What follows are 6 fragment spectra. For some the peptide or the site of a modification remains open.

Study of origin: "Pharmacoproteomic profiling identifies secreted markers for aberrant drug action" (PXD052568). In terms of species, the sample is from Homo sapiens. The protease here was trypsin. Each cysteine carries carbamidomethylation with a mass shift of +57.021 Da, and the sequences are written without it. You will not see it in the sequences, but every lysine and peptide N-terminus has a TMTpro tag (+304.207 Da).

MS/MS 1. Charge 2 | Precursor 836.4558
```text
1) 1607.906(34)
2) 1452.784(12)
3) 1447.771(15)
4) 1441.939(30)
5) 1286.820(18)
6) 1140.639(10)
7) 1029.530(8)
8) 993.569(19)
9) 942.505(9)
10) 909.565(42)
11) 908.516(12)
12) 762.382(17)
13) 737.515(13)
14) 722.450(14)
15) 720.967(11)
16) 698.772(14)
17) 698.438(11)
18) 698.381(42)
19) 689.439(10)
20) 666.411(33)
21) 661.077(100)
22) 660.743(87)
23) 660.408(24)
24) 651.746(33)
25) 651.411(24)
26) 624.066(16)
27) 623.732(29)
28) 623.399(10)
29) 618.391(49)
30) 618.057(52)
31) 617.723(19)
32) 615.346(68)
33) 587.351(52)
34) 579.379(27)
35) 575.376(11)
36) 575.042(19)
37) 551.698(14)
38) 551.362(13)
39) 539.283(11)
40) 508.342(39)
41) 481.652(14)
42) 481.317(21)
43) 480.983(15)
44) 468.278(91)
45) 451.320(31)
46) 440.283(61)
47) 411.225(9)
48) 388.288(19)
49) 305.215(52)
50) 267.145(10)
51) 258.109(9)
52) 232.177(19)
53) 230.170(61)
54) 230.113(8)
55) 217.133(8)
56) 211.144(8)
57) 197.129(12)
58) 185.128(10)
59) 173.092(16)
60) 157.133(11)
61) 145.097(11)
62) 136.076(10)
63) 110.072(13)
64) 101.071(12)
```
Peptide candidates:
  YFM(ox)PFSAGK, near certain, 99%
Precursor mass error: -1.0 ppm
Intensity explained: 35%
Cleavages seen: 7 of 8
Order not shown by the fragments: P4-F5
Matched peaks: imm Y = 136.076 | whole tag = 305.215 | a1 = 440.283 | y1 = 451.320 | b1 = 468.278 | y2 = 508.342 | y3 = 579.379 | a2 = 587.351 | b2 = 615.346 | y4 = 666.411 | b3-CH4SO = 698.381 | b3 = 762.382 | b5-CH4SO = 942.505 | y7-CH4SO = 993.569 | b6-CH4SO = 1029.530 | y8-CH4SO = 1140.639

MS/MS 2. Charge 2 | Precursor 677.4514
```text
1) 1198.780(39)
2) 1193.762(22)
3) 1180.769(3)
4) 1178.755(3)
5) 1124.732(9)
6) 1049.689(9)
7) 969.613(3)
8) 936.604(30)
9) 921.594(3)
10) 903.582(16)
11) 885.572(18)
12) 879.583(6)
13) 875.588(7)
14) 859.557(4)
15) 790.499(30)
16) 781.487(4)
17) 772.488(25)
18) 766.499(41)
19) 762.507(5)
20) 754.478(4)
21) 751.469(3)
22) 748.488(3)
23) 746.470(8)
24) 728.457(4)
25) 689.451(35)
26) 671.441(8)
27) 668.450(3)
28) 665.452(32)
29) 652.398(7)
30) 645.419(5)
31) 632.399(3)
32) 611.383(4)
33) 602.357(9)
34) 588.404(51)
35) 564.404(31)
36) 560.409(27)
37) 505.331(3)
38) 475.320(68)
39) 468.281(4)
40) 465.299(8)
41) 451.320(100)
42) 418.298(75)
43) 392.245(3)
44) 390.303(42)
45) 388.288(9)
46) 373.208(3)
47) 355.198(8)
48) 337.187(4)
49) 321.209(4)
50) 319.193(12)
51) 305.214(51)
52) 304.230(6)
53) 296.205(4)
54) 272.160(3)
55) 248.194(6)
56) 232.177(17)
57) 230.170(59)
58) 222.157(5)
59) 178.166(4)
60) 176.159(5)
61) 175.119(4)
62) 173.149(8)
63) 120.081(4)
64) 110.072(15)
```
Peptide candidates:
  LGITTIK, near certain, 99%
Precursor mass error: -0.4 ppm
Intensity explained: 68%
Cleavages seen: 6 of 6
Order not shown by the fragments: none
Matched peaks: internal GIT = 272.160 | whole tag = 305.214 | internal GITT = 373.208 | a1 = 390.303 | b1 = 418.298 | y1 = 451.320 | b2 = 475.320 | a3 = 560.409 | y2 = 564.404 | b3 = 588.404 | y3 = 665.452 | prec-H2O²⁺ = 668.450 | b4-H2O = 671.441 | b4 = 689.451 | y4-H2O = 748.488 | a5 = 762.507 | y4 = 766.499 | b5-H2O = 772.488 | b5 = 790.499 | a6 = 875.588 | y5 = 879.583 | b6-H2O = 885.572 | b6 = 903.582 | y6 = 936.604

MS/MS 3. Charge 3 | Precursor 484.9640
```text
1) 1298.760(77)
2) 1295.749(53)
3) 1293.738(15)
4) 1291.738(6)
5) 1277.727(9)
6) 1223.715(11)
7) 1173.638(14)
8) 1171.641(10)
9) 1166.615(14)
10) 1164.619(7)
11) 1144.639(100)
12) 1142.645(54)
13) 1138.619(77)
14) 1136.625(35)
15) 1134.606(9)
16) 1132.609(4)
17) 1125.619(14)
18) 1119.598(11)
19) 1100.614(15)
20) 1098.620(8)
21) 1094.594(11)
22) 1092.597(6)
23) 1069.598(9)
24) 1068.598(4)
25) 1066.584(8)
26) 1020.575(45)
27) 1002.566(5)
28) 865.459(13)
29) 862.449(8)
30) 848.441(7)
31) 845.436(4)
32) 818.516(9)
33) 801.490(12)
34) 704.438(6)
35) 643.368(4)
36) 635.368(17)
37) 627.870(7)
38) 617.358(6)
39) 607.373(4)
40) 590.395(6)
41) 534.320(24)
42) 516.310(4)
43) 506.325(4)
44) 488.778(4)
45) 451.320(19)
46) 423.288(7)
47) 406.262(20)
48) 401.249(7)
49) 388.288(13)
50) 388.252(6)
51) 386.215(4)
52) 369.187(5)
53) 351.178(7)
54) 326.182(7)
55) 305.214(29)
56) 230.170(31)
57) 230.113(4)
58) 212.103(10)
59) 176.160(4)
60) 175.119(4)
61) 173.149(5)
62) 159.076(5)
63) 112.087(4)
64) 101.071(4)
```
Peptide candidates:
  TQTPNRK, very likely, 90%
Precursor mass error: -0.3 ppm
Intensity explained: 18%
Cleavages seen: 4 of 6
Order not shown by the fragments: P4-R6
Matched peaks: imm Q = 101.071 | imm R-NH3 = 112.087 | whole tag = 305.214 | y4-NH3²⁺ = 401.249 | b1 = 406.262 | y1 = 451.320 | a2 = 506.325 | b2-H2O = 516.310 | b2 = 534.320 | y2-NH3 = 590.395 | a3 = 607.373 | b3-H2O = 617.358 | b3 = 635.368 | y3-NH3 = 704.438 | y4-NH3 = 801.490 | y4 = 818.516 | b6 = 1002.566

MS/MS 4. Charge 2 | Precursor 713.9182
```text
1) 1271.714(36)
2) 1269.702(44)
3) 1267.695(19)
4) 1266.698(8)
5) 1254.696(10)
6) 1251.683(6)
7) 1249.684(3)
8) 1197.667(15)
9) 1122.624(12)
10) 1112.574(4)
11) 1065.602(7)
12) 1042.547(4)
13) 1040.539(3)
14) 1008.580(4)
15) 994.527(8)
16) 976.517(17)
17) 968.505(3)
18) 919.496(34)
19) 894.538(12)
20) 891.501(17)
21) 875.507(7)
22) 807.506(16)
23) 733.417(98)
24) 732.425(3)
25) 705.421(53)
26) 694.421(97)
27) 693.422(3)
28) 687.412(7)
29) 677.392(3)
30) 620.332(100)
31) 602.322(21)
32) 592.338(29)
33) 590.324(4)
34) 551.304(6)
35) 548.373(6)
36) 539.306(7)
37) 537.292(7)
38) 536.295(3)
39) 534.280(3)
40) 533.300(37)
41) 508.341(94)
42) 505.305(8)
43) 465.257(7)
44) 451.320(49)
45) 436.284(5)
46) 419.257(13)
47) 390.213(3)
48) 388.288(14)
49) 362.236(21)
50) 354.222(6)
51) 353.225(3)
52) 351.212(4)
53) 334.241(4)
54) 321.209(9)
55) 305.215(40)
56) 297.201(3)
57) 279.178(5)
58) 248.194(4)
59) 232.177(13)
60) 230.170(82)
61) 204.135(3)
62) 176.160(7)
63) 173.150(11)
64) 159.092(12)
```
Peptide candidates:
  GGNSIWGK, near certain, 99%
Precursor mass error: -0.5 ppm
Intensity explained: 66%
Cleavages seen: 7 of 7
Order not shown by the fragments: none
Matched peaks: imm W = 159.092 | whole tag = 305.215 | a1 = 334.241 | b1 = 362.236 | b2 = 419.257 | y1 = 451.320 | a3 = 505.305 | y2 = 508.341 | b3 = 533.300 | a4 = 592.338 | b4-H2O = 602.322 | b4 = 620.332 | y3-NH3 = 677.392 | y3 = 694.421 | a5 = 705.421 | b5 = 733.417 | y4 = 807.506 | a6 = 891.501 | y5 = 894.538 | b6 = 919.496 | b7 = 976.517 | y6 = 1008.580 | y7 = 1065.602

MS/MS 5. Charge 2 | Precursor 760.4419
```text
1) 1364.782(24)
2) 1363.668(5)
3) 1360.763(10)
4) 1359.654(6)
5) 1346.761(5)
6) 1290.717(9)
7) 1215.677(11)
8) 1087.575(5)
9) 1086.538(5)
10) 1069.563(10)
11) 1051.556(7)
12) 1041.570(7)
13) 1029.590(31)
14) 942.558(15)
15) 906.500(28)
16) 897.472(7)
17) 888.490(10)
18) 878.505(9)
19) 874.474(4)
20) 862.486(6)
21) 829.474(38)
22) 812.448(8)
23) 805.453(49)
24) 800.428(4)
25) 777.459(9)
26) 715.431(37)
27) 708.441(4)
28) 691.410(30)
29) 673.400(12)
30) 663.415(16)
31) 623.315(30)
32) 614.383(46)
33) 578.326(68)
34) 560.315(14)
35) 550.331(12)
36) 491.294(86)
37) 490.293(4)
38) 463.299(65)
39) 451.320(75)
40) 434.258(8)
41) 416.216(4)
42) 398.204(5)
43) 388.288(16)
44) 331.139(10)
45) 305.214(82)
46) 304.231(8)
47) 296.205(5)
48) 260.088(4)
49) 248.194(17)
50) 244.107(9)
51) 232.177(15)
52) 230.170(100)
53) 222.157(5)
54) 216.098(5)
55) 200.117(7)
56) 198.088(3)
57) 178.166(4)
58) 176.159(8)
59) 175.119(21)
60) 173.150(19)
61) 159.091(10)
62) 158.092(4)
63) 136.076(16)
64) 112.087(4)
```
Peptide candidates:
  WSLNTYK, near certain, 99%
Precursor mass error: +0.1 ppm
Intensity explained: 66%
Cleavages seen: 6 of 6
Order not shown by the fragments: none
Matched peaks: imm Y = 136.076 | imm W = 159.091 | internal NT-H2O = 198.088 | internal NT = 216.098 | whole tag = 305.214 | internal SLNT = 416.216 | y1 = 451.320 | a1 = 463.299 | b1 = 491.294 | a2 = 550.331 | b2-H2O = 560.315 | b2 = 578.326 | y2 = 614.383 | a3 = 663.415 | b3-H2O = 673.400 | b3 = 691.410 | y3 = 715.431 | a4 = 777.459 | b4 = 805.453 | y4-NH3 = 812.448 | y4 = 829.474 | a5 = 878.505 | b5-H2O = 888.490 | b5 = 906.500 | y5 = 942.558 | y6 = 1029.590 | a6 = 1041.570 | b6-H2O = 1051.556 | b6 = 1069.563

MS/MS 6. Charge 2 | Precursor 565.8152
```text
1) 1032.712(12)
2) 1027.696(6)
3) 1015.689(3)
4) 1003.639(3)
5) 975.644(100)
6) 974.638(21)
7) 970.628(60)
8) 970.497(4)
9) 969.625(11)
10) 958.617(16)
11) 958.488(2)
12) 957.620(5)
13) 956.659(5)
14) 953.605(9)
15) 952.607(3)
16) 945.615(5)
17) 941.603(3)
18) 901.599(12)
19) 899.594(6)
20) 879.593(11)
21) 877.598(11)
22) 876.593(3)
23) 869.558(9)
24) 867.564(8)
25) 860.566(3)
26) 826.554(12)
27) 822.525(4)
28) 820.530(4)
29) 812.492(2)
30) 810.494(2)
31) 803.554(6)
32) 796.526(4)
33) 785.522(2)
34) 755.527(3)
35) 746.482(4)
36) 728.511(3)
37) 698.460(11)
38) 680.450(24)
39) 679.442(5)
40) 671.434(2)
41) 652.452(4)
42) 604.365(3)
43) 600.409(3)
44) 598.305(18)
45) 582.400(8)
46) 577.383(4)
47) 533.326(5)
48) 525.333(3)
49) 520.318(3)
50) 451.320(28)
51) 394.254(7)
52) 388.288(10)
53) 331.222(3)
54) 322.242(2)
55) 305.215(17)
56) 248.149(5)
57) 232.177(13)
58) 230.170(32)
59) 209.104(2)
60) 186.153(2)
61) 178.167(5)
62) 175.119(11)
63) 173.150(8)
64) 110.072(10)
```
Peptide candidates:
  IDAHNTR, likely, 80%
  anything else, long shot, 20%
Matched peaks: imm H = 110.072 | y1 = 175.119 | whole tag = 305.215 | b2 = 533.326 | y5 = 598.305 | b3 = 604.365